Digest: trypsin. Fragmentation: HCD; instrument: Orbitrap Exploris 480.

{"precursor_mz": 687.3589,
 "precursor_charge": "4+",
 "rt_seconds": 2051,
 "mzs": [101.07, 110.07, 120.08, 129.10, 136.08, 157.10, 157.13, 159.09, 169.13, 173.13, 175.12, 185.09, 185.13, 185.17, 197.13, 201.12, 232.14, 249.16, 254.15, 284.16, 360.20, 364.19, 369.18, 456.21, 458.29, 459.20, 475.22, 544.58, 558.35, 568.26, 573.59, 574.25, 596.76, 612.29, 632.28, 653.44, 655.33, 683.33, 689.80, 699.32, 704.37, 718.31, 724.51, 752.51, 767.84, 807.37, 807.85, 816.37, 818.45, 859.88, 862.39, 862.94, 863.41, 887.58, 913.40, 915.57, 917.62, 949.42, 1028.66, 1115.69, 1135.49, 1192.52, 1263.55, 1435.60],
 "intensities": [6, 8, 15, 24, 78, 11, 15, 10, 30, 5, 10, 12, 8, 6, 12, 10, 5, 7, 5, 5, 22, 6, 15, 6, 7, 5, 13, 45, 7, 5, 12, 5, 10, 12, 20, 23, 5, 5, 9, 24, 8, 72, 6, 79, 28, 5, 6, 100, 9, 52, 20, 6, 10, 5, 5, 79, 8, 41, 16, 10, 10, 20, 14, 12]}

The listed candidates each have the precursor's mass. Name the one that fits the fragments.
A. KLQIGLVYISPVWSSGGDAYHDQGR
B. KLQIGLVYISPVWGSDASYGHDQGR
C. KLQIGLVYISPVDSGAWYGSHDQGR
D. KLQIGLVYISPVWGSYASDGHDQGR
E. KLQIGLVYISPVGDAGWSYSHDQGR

E, namely KLQIGLVYISPVGDAGWSYSHDQGR. The b and y ion matches total 19 for A, 21 for B, 20 for C, 21 for D and 29 for E.

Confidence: 99%
Interpreted peaks: 816.37 -> y15^2, 752.51 -> b7, 915.57 -> b8, 136.08 -> imm. Y, 718.31 -> y13^2, 859.88 -> y16^2, 544.58 -> y15^3, 949.42 -> y8, 169.13 -> internal-PV-28, 767.84 -> y14^2, 699.32 -> y6, 129.10 -> internal-VG-28, 653.44 -> b6, 360.20 -> y3, 632.28 -> y11^2, 1192.52 -> y10, 862.39 -> y7, 1028.66 -> b9, 369.18 -> internal-PVGD, 1263.55 -> y11, 475.22 -> y4, 197.13 -> internal-PV, 573.59 -> y16^3, 1435.60 -> y13, 612.29 -> y5, 185.09 -> internal-SP, 157.10 -> internal-VG, 1135.49 -> y9, 159.09 -> imm. W, 175.12 -> y1, 596.76 -> y10^2, 201.12 -> internal-IS, 1115.69 -> b10, 689.80 -> y12^2, 110.07 -> imm. H, 558.35 -> b10^2, 458.29 -> b8^2, 101.07 -> imm. Q, 807.85 -> y15-17^2, 364.19 -> internal-YIS, 724.51 -> a7, 254.15 -> internal-PVG, 655.33 -> y24^4, 568.26 -> y9^2, 232.14 -> y2, 173.13 -> internal-IS-28, 807.37 -> y15-18^2, 284.16 -> internal-SPV